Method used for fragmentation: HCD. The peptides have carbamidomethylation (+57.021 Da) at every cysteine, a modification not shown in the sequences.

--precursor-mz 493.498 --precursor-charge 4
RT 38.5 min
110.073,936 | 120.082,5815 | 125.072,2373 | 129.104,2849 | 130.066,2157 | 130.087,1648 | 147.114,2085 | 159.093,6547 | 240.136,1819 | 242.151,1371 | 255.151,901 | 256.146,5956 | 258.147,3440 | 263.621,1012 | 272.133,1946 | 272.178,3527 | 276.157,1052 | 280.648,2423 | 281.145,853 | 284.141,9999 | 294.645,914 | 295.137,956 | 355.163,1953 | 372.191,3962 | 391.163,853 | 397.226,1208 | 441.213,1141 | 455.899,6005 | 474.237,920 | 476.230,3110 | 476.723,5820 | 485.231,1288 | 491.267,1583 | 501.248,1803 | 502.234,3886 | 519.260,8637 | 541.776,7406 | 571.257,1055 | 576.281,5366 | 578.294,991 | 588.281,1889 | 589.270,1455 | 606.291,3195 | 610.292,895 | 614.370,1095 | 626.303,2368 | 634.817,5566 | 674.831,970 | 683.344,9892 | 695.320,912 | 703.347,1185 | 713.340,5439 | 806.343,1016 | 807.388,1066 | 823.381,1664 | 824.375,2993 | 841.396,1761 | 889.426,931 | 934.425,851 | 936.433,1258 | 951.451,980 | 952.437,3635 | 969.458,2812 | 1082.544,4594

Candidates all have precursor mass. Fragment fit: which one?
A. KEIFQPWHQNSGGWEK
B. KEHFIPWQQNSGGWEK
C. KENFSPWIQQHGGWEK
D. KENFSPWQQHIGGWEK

Best fit: C
The matched b and y ions number 6 for A, 5 for B, 18 for C and 14 for D.

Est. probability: 99%
Peak annotations:
147.114	y1
276.157	y2
576.281	y5
713.340	y6
841.396	y7
969.458	y8
485.231	y8²⁺
1082.544	y9
541.776	y9²⁺
634.817	y10²⁺
683.344	y11²⁺
455.899	y11³⁺
258.147	b2
372.191	b3
519.260	b4
606.291	b5
703.347	b6
889.426	b7
129.104	y1-H2O
130.087	y1-NH3
824.375	y7-NH3
951.451	y8-H2O
952.437	y8-NH3
476.230	y8-H2O²⁺
476.723	y8-NH3²⁺
626.303	y10-NH3²⁺
674.831	y11-NH3²⁺
240.136	b2-H2O
355.163	b3-NH3
501.248	b4-H2O
502.234	b4-NH3
588.281	b5-H2O
589.270	b5-NH3
294.645	b5-H2O²⁺
295.137	b5-NH3²⁺
491.267	a4
578.294	a5
242.151	internal-IQ
256.146	internal-PW-CO
284.141	internal-PW
391.163	internal-ENF
397.226	internal-PWI
110.073	imm H
120.082	imm F
159.093	imm W